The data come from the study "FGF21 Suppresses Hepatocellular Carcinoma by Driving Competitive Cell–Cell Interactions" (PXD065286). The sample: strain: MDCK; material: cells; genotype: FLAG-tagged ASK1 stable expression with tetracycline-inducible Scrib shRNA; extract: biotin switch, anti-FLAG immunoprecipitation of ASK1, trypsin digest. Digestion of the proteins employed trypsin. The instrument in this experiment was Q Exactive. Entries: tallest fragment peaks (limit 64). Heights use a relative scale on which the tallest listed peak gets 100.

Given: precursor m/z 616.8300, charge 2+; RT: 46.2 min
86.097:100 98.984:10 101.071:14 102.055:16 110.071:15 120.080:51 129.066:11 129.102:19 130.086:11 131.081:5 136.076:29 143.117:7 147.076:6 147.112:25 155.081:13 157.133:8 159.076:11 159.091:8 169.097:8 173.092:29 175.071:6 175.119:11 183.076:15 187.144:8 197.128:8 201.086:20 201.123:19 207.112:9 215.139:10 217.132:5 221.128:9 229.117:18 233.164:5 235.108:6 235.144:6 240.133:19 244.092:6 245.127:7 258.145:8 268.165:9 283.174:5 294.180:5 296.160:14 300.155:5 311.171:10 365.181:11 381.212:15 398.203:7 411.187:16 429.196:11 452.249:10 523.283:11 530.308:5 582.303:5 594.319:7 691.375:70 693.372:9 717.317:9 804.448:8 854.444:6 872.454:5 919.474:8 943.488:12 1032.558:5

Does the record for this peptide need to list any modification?
No, there is none to report.

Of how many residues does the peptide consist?
Its length is 12 residues.

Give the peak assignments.
  86.097 imm(L/I)
  102.055 a1
  120.080 imm(F)
  129.102 y1-H2O
  130.086 y1-NH3
  131.081 internal AS-CO
  147.112 y1
  159.076 internal AS
  169.097 internal PA
  173.092 a2
  183.076 b2-H2O
  201.086 b2
  201.123 internal LD-CO
  207.112 internal SF-CO
  229.117 internal LD
  235.108 internal SF
  240.133 internal PAA
  294.180 y2
  296.160 b3-H2O
  300.155 internal ALD
  311.171 internal PAAA
  381.212 y3
  398.203 internal PAAAS
  411.187 b4-H2O
  429.196 b4
  452.249 y4
  523.283 y5
  594.319 y6
  691.375 y7

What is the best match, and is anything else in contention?
EALDIPAAASFK - 99%

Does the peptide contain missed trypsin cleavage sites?
No.

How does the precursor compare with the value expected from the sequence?
The m/z should be 616.8297 in theory, so the error is +0.5 ppm.

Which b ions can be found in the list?
b2 and b4.

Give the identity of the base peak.
m/z 86.097 is identified as imm(L/I), representing the immonium ion of leucine or isoleucine.